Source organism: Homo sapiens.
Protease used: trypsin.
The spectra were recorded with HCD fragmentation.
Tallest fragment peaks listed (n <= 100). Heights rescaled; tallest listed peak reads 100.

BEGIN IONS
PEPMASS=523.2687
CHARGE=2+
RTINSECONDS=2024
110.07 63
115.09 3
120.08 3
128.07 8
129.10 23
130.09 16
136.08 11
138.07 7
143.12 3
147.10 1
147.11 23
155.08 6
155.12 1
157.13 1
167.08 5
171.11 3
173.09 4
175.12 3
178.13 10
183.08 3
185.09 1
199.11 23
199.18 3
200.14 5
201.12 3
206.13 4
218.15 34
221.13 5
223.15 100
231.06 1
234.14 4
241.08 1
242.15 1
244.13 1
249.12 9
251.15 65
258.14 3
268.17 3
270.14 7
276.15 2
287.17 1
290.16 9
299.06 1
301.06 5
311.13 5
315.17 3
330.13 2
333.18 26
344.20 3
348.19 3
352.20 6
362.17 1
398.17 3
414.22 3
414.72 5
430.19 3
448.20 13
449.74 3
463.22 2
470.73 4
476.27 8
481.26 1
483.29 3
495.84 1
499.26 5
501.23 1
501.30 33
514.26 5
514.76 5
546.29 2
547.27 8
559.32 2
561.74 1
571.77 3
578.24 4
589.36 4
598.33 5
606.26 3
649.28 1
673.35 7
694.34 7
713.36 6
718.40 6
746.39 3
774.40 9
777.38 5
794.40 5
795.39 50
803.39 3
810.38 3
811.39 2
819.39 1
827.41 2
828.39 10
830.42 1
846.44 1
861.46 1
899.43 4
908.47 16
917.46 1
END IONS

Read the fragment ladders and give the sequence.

With m/z 523.2687 and charge 2+, the precursor has a neutral mass of 1044.523 Da.

y fragments, read from the C-terminus, starting with one water and one proton (19.018):
y1 147.11: +128.09 = K
y2 218.15: +71.04 = A
y3 333.18: +115.03 = tentatively D
y4 448.20: +115.02 = D
y5 547.27: +99.07 = V
y6 694.34: +147.07 = F
y7 795.39: +101.05 = T
y8 908.47: +113.08 = L/I
Gap between the last y ion and the whole peptide (MH+): 137.06 = H

The b series is read from the N-terminus and starts from a proton (1.007):
b2 251.15: +250.14 = a gap consistent with H + L/I
b3 352.20: +101.05 = T
b4 499.26: +147.06 = F
b5 598.33: +99.07 = V
b6 713.36: +115.03 = D
b7 828.39: +115.03 = tentatively D
b8 899.43: +71.04 = A
Interval from the last b ion to the full peptide (MH+ less H2O): 128.09 = K

So far the sequence reads HLTFVD[115.03]AK, with masses in place of the unread parts. Read L as L or I.

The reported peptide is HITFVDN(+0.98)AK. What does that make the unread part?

115.03 = N(+0.98) (calculated 115.027)
Peptide mass: 1044.524 Da (calculated).

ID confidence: 99%
Assignments: imm. H = 110.07 | imm. F = 120.08 | y1-H2O = 129.10 | y1-NH3 = 130.09 | y1 = 147.11 | y2-H2O = 200.14 | y2-NH3 = 201.12 | y2 = 218.15 | int. TF-CO = 221.13 | a2 = 223.15 | int. DN(+0.98) = 231.06 | int. TF = 249.12 | b2 = 251.15 | y3-H2O = 315.17 | int. VDN(+0.98) = 330.13 | y3 = 333.18 | int. TFV = 348.19 | b3 = 352.20 | int. FVD = 362.17 | y4-H2O = 430.19 | y4 = 448.20 | int. TFVD = 463.22 | b4-H2O = 481.26 | b4 = 499.26 | precursor-H2O++ = 514.26 | precursor-H2O++ 13C = 514.76 | y5 = 547.27 | b5 = 598.33 | y6 = 694.34 | b6 = 713.36 | y7-H2O = 777.38 | y7 = 795.39 | b7-H2O = 810.38 | b7 = 828.39 | b8 = 899.43 | y8 = 908.47